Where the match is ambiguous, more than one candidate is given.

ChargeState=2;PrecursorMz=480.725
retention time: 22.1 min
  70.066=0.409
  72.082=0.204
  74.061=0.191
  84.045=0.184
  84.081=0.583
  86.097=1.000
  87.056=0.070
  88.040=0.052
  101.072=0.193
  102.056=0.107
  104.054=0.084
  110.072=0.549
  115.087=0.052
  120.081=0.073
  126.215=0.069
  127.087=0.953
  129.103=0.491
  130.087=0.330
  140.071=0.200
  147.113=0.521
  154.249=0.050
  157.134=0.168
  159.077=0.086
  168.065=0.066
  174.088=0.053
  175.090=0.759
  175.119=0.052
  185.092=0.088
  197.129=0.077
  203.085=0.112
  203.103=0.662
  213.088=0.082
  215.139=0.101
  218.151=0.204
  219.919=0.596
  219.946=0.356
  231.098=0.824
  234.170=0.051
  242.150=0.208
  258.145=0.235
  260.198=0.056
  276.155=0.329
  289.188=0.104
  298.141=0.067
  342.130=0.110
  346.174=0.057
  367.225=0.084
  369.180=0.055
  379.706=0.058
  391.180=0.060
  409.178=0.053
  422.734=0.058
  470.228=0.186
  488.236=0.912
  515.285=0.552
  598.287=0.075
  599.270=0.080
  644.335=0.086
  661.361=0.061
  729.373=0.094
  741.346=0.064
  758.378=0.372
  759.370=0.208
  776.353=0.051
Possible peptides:
* AMNEPEAAK (confidence 99%)
Mods: none
Chemical formula: C39H65N11O15S
Calculated monoisotopic mass: 959.4382 Da
Matched intensity: 36%
Backbone bonds with an ion: 6 of 8
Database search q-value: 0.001
Source protein: Dynein axonemal assembly factor 1 homolog (sds22, Q9U3W5)
Location: 7-15
Species: Drosophila melanogaster
Observed mass: 959.435 Da
Order not shown by the fragments: A1-M2, P5-E6
Identified fragments:
175.090 → a2
84.081 → immonium K-NH3
515.285 → y5
147.113 → y1
129.103 → y1-H2O
70.066 → immonium P
758.378 → y7
130.087 → y1-NH3
258.145 → y5^2
218.151 → y2
84.045 → immonium E-H2O
203.085 → b2
102.056 → immonium E
289.188 → y3
644.335 → y6
104.054 → immonium M
87.056 → immonium N
298.141 → internal PEA
741.346 → y7-NH3
369.180 → internal PEAA

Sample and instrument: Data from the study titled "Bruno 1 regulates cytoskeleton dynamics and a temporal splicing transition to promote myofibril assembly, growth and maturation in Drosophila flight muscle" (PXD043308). Organism of origin: Drosophila melanogaster. The sample: material: flight muscle. The protein sample was treated with trypsin for digestion. The peptide ions were fragmented by HCD; the mass spectrometer was Q Exactive HF.